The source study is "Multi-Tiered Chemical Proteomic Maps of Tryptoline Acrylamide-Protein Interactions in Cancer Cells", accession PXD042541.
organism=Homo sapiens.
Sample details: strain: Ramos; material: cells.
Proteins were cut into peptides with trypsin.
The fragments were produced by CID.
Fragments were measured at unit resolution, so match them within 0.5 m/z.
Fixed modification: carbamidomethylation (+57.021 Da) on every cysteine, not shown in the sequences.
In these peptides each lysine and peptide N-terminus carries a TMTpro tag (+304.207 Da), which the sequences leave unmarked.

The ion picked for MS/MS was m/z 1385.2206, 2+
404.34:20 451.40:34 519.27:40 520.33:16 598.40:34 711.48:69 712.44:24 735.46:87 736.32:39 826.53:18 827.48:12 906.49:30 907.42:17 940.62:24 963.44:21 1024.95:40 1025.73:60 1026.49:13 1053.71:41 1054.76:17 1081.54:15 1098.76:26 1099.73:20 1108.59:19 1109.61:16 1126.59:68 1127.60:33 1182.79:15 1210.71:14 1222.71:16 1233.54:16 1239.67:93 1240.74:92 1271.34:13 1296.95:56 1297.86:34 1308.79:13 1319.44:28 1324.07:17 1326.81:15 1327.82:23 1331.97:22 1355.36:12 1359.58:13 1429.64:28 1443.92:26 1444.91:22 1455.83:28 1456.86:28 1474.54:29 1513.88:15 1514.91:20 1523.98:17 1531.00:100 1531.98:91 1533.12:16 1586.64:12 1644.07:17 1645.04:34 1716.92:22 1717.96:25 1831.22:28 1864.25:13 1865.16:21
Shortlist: {"VDTDGNGYISFNELNDLFK": "confident, 99%"}
Mods: only the fixed ones
Elemental formula: C112[13C]14H191N25[15N]4O40
Calculated monoisotopic mass: 2768.4154 Da
Backbone bonds with an ion: 16 of 18
Protein's organism: Homo sapiens
Precursor neutral mass: 2768.427 Da
Residues whose order the peaks leave open: T3-D4, G5-N6
Peak annotations:
404.34: b1
451.40: y1
519.27: b2
520.33: b2 M+1
598.40: y2
711.48: y3
712.44: y3 M+1
735.46: b4
736.32: b4 M+1
826.53: y4
827.48: y4 M+1
906.49: b6
907.42: b6 M+1
940.62: y5
963.44: b7
1053.71: y6
1054.76: y6 M+1
1108.59: b8-18
1126.59: b8
1127.60: b8 M+1
1182.79: y7
1222.71: b9-17
1239.67: b9
1296.95: y8
1297.86: y8 M+1
1308.79: b10-18
1326.81: b10
1443.92: y9
1444.91: y9 M+1
1455.83: b11-18
1513.88: y10-17
1531.00: y10
1531.98: y10 M+1
1644.07: y11
1716.92: b13
1717.96: b13 M+1